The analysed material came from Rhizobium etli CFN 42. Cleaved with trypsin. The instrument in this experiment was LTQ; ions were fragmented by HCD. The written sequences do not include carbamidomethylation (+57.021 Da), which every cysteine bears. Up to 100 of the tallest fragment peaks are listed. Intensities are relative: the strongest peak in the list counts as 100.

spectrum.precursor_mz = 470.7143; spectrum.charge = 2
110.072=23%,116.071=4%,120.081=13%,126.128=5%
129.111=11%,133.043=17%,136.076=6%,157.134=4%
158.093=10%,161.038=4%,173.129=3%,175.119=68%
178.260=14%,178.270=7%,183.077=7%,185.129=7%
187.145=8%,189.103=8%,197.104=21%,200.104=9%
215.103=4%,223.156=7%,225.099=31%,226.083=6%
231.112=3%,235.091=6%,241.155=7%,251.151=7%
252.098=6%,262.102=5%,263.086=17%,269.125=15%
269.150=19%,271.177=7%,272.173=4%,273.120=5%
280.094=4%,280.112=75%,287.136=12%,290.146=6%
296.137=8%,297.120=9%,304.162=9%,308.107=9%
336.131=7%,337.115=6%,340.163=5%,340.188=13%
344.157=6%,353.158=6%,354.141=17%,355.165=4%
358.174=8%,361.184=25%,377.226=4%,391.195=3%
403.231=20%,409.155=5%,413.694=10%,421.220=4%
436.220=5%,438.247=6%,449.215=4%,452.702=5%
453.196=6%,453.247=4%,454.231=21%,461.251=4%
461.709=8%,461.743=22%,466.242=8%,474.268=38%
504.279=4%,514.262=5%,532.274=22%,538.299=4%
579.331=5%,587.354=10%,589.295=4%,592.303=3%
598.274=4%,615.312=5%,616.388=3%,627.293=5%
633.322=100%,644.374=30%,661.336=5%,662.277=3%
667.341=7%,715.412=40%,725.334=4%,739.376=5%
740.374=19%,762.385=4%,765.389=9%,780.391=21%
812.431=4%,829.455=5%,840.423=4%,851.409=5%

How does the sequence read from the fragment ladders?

The neutral mass is 939.414 Da for the 2+ precursor at m/z 470.7143.

From the C-terminus, the y series, with water plus one proton (19.018) as its origin:
y1 175.119: +156.101 = R
y2 304.162: +129.043 = E
y3 403.231: +99.069 = V
y4 532.274: +129.043 = E
y5 633.322: +101.048 = T
y6 780.391: +147.069 = F
End of the y ladder to MH+: 160.03 = C(+57.02)

b ions in order from the N-terminus, measured from a proton (1.007):
b2 308.107: +307.100 = possibly C(+57.02) + F
b3 409.155: +101.048 = T

Assigned peptide CFTEVER, theoretical mass 939.412 Da.

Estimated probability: 0.99
Annotated peaks: 633.32 -> y5, 280.11 -> a2, 175.12 -> y1, 532.27 -> y4, 780.39 -> y6, 403.23 -> y3, 133.04 -> a1, 120.08 -> Imm-F, 287.14 -> y2-17, 158.09 -> y1-17, 304.16 -> y2, 308.11 -> b2, 461.71 -> p-18^2+, 615.31 -> y5-18, 409.16 -> b3, 514.26 -> y4-18, 762.39 -> y6-18